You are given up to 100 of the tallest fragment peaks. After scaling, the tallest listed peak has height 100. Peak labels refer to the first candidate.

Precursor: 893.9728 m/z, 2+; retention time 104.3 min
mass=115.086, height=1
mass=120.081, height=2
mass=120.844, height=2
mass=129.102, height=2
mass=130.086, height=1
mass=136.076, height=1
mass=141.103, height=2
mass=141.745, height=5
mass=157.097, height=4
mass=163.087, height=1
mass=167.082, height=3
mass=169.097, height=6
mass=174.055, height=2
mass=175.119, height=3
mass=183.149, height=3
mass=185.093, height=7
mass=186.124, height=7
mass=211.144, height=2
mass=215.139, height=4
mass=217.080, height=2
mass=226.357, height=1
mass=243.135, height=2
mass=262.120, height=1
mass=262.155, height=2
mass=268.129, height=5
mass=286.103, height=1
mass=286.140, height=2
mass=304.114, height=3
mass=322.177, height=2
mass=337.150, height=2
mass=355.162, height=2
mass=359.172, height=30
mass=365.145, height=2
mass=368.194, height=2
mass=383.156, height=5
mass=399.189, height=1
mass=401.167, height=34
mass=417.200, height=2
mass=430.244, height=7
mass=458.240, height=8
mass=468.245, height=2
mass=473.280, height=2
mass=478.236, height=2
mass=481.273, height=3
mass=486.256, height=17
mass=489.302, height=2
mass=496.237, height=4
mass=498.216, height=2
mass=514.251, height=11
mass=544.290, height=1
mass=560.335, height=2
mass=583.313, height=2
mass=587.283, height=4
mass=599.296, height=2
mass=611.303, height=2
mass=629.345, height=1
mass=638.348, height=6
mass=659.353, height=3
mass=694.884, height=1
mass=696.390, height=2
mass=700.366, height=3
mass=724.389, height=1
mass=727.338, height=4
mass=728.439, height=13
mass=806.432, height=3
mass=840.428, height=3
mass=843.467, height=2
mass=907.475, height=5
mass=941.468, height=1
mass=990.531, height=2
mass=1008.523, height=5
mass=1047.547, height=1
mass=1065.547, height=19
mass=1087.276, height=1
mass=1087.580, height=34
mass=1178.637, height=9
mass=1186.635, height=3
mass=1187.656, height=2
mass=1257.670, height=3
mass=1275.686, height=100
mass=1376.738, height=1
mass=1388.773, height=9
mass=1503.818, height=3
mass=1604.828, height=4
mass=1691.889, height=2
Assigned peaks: y4 (489.30) | y5 (560.34) | y7 (728.44) | y8 (843.47) | y9 (990.53) | y10 (1087.58) | y10++ (544.29) | y11 (1186.64) | y12 (1376.74) | y13++ (724.39) | b2 (243.14) | b6 (700.37) | y1-H2O (129.10) | y1-NH3 (130.09) | b3-H2O (322.18) | a2 (215.14) | imm(F) (120.08)
Rank 1: EIPAW[Trp->Kynurenin]VPFDPAAQITK (prob. 0.90)
Modified residues: oxidation to kynurenine on W5 | Chemical formula: C84H127N19O24 | Precursor mass error: +0.5 ppm | Explained intensity: 16% | Bonds covered: 10 of 15 | From protein: Zinc-alpha-2-glycoprotein (AZGP1, P25311) | Taxon: Homo sapiens | Precursor neutral mass: 1785.931 Da

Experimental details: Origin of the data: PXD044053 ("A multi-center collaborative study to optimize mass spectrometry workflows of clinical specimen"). This one is from Homo sapiens. Protein digestion was performed with trypsin. Fragmentation mode: HCD.